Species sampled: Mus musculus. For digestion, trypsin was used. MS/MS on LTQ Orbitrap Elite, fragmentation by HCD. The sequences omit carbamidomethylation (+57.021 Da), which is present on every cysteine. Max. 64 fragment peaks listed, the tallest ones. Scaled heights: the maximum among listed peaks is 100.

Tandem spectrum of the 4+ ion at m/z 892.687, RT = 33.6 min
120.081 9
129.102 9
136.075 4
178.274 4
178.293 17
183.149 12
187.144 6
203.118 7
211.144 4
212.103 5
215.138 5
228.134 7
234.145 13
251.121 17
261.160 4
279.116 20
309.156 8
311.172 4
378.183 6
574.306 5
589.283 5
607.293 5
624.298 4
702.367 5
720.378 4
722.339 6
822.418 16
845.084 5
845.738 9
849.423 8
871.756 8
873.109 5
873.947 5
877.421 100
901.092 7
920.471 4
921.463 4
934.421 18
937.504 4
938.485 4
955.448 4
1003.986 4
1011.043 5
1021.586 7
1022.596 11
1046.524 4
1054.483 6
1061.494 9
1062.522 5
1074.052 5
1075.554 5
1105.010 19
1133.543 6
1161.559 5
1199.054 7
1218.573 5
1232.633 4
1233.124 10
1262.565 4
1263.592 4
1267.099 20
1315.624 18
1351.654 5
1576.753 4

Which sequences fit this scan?
  FMVQTIFAPPNISDMEAVWKEAKPDELMDSK, confident

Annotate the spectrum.
234.145 y2, 722.339 y6, 934.421 y8, 1062.522 y9, 1133.543 y10, 1576.753 y13, 873.947 y15 2+, 1003.986 y17 2+, 1061.494 y18 2+, 1105.010 y19 2+, 1161.559 y20 2+, 1218.573 y21 2+, 1267.099 y22 2+, 845.084 y22 3+, 1315.624 y23 2+, 877.421 y23 3+, 901.092 y24 3+, 279.116 b2, 378.183 b3, 607.293 b5, 720.378 b6, 938.485 b8, 129.102 y1-H2O, 589.283 b5-H2O, 702.367 b6-H2O, 849.423 b7-H2O, 920.471 b8-H2O, 921.463 b8-NH3, 251.121 a2, 187.144 int. TI-CO, 212.103 int. PN, 215.138 int. TI, 228.134 int. VQ, 261.160 int. IF, 309.156 int. PPN, 624.298 int. PPNISD, 120.081 immonium F

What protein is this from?
Vesicle-associated membrane protein-associated protein A (Vapa, Q9WV55), residues 95 to 125.

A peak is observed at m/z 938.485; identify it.
m/z: 938.485 | Ion: b8 | Description: the first 8 residues (FMVQTIFA), charge 1+

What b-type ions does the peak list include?
b2, b3, b5, b6 and b8.